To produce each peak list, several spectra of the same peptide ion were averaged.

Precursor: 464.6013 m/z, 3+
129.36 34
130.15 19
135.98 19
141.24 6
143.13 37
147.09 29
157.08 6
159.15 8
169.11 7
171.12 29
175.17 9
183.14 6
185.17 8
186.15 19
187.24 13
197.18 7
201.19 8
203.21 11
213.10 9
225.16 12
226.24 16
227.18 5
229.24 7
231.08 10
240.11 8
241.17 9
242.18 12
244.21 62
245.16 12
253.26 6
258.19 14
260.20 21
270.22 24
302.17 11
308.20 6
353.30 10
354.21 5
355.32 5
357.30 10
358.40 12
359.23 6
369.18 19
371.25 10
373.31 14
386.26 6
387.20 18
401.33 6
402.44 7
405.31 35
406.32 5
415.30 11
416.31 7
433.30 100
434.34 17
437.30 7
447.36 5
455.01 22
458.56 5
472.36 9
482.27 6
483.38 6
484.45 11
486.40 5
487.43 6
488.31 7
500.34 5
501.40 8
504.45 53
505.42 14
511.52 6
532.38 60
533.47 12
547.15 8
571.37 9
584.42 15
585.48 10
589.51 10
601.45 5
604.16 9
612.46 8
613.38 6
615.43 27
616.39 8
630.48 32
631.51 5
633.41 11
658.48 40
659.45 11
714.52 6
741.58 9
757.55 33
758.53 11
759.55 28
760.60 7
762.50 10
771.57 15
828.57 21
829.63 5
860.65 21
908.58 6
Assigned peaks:
* 147.09 = y1 +K
* 260.20 = y2 +L
* 373.31 = y3 +L
* 501.40 = y4 +Q
* 630.48 = y5 +E
* 759.55 = y6 +E
* 860.65 = y7 +T
* 270.22 = b2 +RL
* 433.30 = b3 +Y
* 532.38 = b4 +V
* 633.41 = b5 +T
* 762.50 = b6 +E
* 253.26 = b2-NH3
* 415.30 = b3-H2O
* 615.43 = b5-H2O
* 405.31 = a3
* 242.18 = y2-H2O or a2
* 434.34 = b3 iso1
* 533.47 = b4 iso1
* 631.51 = y5 iso1
* 760.60 = y6 iso1
Sequence: RLYVTEEQLLK, 99%
Calculated mass: 1390.7820 Da
Matched intensity: 34%
Backbone bonds with an ion: 9 of 10

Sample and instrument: Taxonomy: Zea mays. How were the ions fragmented? By HCD. MS2 resolution: low (0.5 m/z tolerance).